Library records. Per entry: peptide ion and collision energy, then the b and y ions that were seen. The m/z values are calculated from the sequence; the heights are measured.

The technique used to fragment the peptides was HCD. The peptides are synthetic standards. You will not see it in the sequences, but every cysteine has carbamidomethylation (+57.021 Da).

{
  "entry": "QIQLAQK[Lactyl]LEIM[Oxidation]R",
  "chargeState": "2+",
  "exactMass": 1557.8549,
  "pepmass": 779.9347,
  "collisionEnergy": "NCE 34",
  "mz_values": [175.119, 242.150, 322.154, 370.208, 435.238, 564.281, 677.365, 1005.540, 1076.577, 1189.661, 1237.715],
  "intensity_values": [100.0, 40.5, 8.3, 28.5, 16.1, 9.4, 17.3, 8.7, 17.8, 10.4, 14.1],
  "assignment": ["y1", "b2", "y2", "b3", "y3", "y4", "y5", "y7", "y8", "y9", "b10"]
}

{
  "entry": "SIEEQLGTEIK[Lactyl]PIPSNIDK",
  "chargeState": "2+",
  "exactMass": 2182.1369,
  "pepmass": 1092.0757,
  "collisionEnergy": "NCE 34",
  "mz_values": [147.113, 201.123, 262.140, 330.166, 459.209, 576.299, 587.267, 673.352, 700.351, 883.488, 1083.604, 1196.688, 1300.663, 1325.731, 1426.779, 1483.800, 1596.884],
  "intensity_values": [4.7, 12.4, 4.7, 9.8, 6.3, 4.7, 8.6, 100.0, 4.7, 49.3, 22.1, 5.4, 9.1, 4.0, 3.4, 12.0, 3.6],
  "assignment": ["y1", "b2", "y2", "b3", "b4", "y5", "b5", "y6", "b6", "y8", "y9", "y10", "b11", "y11", "y12", "y13", "y14"]
}

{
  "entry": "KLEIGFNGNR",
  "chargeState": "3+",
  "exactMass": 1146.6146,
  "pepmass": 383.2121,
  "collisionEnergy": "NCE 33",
  "mz_values": [175.119, 230.617, 242.186, 289.162, 346.183, 371.229, 460.226, 484.313, 541.334, 607.295, 664.316, 688.403],
  "intensity_values": [62.7, 1.0, 8.1, 9.6, 71.2, 32.2, 100.0, 9.3, 30.5, 8.0, 7.4, 4.9],
  "assignment": ["y1", "y4 2+", "b2", "y2", "y3", "b3", "y4", "b4", "b5", "y5", "y6", "b6"]
}

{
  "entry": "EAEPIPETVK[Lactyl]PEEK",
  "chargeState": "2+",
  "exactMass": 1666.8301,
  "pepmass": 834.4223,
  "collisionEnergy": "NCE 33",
  "mz_values": [147.113, 201.087, 276.155, 330.130, 427.182, 502.251, 540.266, 564.793, 702.367, 801.435, 902.483, 1031.526, 1128.578, 1241.662, 1338.715],
  "intensity_values": [8.1, 15.6, 6.3, 9.3, 5.4, 58.4, 5.3, 39.9, 26.8, 5.0, 21.0, 5.3, 100.0, 4.3, 15.2],
  "assignment": ["y1", "b2", "y2", "b3", "b4", "y4", "b5", "y9 2+", "y5", "y6", "y7", "y8", "y9", "y10", "y11"]
}

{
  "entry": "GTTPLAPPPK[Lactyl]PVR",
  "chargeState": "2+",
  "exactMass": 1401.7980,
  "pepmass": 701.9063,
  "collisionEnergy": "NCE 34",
  "mz_values": [159.076, 175.119, 357.177, 371.240, 383.235, 431.761, 467.279, 541.298, 572.348, 668.409, 765.462, 862.515, 933.552, 1046.636, 1143.688],
  "intensity_values": [1.0, 7.9, 0.8, 1.7, 10.0, 21.9, 1.7, 1.5, 0.7, 5.5, 12.5, 100.0, 17.2, 5.0, 8.3],
  "assignment": ["b2", "y1", "b4", "y3", "y6 2+", "y7 2+", "y8 2+", "b6", "y10 2+", "y5", "y6", "y7", "y8", "y9", "y10"]
}

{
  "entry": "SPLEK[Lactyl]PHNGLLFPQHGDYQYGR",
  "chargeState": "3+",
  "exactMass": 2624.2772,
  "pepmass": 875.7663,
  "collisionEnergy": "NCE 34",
  "mz_values": [175.119, 185.092, 232.140, 298.176, 395.204, 427.219, 488.248, 498.220, 516.759, 523.262, 610.776, 627.335, 629.843, 684.310, 686.326, 801.353, 858.374, 882.926, 951.456, 995.433, 999.982, 1032.511, 1100.040, 1123.492, 1145.595, 1220.544, 1258.679, 1367.613, 1480.697, 1650.802, 1764.845],
  "intensity_values": [45.1, 29.1, 9.1, 27.2, 5.3, 32.1, 11.3, 32.7, 11.0, 4.7, 29.3, 15.6, 6.6, 15.2, 41.9, 8.1, 60.1, 9.8, 15.1, 57.2, 36.9, 6.7, 5.7, 14.6, 19.1, 100.0, 13.5, 25.5, 10.0, 5.2, 6.0],
  "assignment": ["y1", "b2", "y2", "b3", "y3", "b4", "b8 2+", "y8 2+", "b9 2+", "y4", "y10 2+", "b5", "b11 2+", "y11 2+", "y5", "y6", "y7", "y15 2+", "y16 2+", "y8", "y17 2+", "b9", "y18 2+", "y9", "b10", "y10", "b11", "y11", "y12", "y14", "y15"]
}

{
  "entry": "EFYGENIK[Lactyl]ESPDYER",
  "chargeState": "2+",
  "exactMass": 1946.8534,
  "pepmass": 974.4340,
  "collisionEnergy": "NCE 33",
  "mz_values": [175.119, 277.118, 467.225, 679.305, 766.337, 895.379, 1095.495, 1208.579, 1322.622, 1451.665, 1508.686],
  "intensity_values": [51.1, 22.3, 56.2, 50.5, 74.7, 70.2, 100.0, 30.5, 48.4, 14.3, 17.7],
  "assignment": ["y1", "b2", "y3", "y5", "y6", "y7", "y8", "y9", "y10", "y11", "y12"]
}

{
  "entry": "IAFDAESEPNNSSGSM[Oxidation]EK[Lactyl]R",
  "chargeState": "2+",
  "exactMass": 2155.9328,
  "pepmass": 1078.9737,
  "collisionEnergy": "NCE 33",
  "mz_values": [175.119, 185.128, 332.197, 375.235, 447.224, 647.788, 734.336, 738.345, 795.367, 882.399, 969.431, 1083.474, 1197.516, 1294.569, 1423.612, 1510.644, 1639.686],
  "intensity_values": [19.2, 25.9, 4.1, 21.1, 10.6, 9.4, 4.7, 5.7, 14.3, 13.8, 16.8, 10.5, 5.2, 100.0, 8.9, 20.5, 7.2],
  "assignment": ["y1", "b2", "b3", "y2", "b4", "y11 2+", "b7", "y5", "y6", "y7", "y8", "y9", "y10", "y11", "y12", "y13", "y14"]
}

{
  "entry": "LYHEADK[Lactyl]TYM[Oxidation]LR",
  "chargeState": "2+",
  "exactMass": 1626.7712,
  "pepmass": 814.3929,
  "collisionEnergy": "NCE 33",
  "mz_values": [175.119, 277.155, 288.203, 414.214, 543.256, 614.293, 676.319, 699.349, 729.320, 757.851, 899.466, 929.436, 1014.492, 1030.484, 1085.530, 1214.572, 1340.583, 1351.631],
  "intensity_values": [31.0, 6.5, 5.9, 95.5, 26.7, 10.5, 100.0, 15.2, 11.1, 16.8, 31.7, 5.8, 25.7, 8.0, 69.1, 78.5, 4.5, 16.0],
  "assignment": ["y1", "b2", "y2", "b3", "b4", "b5", "y10 2+", "y5", "b6", "y11 2+", "y6", "b7", "y7", "b8", "y8", "y9", "b10", "y10"]
}

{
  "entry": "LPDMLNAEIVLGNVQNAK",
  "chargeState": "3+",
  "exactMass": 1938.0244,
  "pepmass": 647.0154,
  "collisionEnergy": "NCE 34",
  "mz_values": [147.113, 218.150, 326.171, 332.193, 337.185, 457.212, 460.251, 559.320, 673.363, 730.384, 755.376, 843.468, 884.418, 913.477, 942.537, 997.502],
  "intensity_values": [25.0, 9.9, 8.8, 21.0, 11.4, 11.5, 17.5, 9.6, 12.3, 100.0, 11.2, 57.0, 75.4, 21.6, 21.0, 40.2],
  "assignment": ["y1", "y2", "b3", "y3", "y6 2+", "b4", "y4", "y5", "y6", "y7", "b7", "y8", "b8", "y17 2+", "y9", "b9"]
}

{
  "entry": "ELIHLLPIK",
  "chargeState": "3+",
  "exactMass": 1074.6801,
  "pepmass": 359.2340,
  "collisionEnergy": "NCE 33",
  "mz_values": [147.113, 179.128, 243.134, 260.197, 357.250, 360.742, 470.334, 493.277, 583.418, 720.477],
  "intensity_values": [100.0, 16.5, 3.5, 39.8, 79.3, 33.2, 13.7, 3.3, 7.6, 3.2],
  "assignment": ["y1", "y3 2+", "b2", "y2", "y3", "y6 2+", "y4", "b4", "y5", "y6"]
}

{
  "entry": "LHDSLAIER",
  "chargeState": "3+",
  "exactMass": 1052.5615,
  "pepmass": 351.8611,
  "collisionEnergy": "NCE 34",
  "mz_values": [175.119, 183.592, 209.126, 244.645, 251.150, 304.162, 366.177, 417.246, 440.232, 453.209, 488.283, 566.293, 601.367, 637.330, 688.399, 803.426],
  "intensity_values": [100.0, 0.4, 3.8, 0.4, 75.5, 85.2, 50.5, 91.2, 4.3, 43.9, 57.6, 9.1, 0.5, 2.8, 0.6, 0.5],
  "assignment": ["y1", "b3 2+", "y3 2+", "y4 2+", "b2", "y2", "b3", "y3", "b8 2+", "b4", "y4", "b5", "y5", "b6", "y6", "y7"]
}

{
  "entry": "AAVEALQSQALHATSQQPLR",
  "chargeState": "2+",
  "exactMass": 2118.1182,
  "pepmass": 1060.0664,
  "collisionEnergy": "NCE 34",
  "mz_values": [143.081, 175.119, 242.150, 371.193, 385.256, 442.230, 513.314, 555.314, 641.373, 728.405, 782.913, 829.453, 874.974, 900.490, 939.495, 969.500, 1037.549, 1150.633, 1219.643, 1221.670, 1349.728, 1436.760, 1564.819, 1677.903, 1748.940],
  "intensity_values": [7.1, 28.9, 25.7, 33.6, 28.5, 42.1, 13.9, 28.9, 14.0, 21.8, 8.3, 34.4, 12.0, 88.8, 12.6, 17.6, 98.6, 61.7, 16.8, 59.3, 33.2, 100.0, 54.8, 29.2, 9.6],
  "assignment": ["b2", "y1", "b3", "b4", "y3", "b5", "y4", "b6", "y5", "y6", "y14 2+", "y7", "y16 2+", "y8", "y17 2+", "b10", "y9", "y10", "b12", "y11", "y12", "y13", "y14", "y15", "y16"]
}

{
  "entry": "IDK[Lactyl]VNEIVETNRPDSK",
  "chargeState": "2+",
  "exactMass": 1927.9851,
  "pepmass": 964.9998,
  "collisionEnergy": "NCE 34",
  "mz_values": [147.113, 229.118, 234.145, 429.234, 446.225, 528.303, 602.326, 642.346, 701.352, 716.369, 771.388, 817.416, 850.944, 908.458, 946.459, 1045.527, 1158.611, 1287.654, 1401.697, 1483.775, 1500.765, 1695.855],
  "intensity_values": [5.5, 10.3, 17.0, 100.0, 9.1, 5.7, 19.8, 3.4, 4.0, 9.3, 14.3, 28.7, 3.9, 4.0, 44.4, 71.4, 44.1, 27.7, 77.3, 8.3, 25.4, 6.9],
  "assignment": ["y1", "b2", "y2", "b3", "y4", "b4", "y5", "b5", "y12 2+", "y6", "b6", "y7", "y14 2+", "y15 2+", "y8", "y9", "y10", "y11", "y12", "b12", "y13", "b14"]
}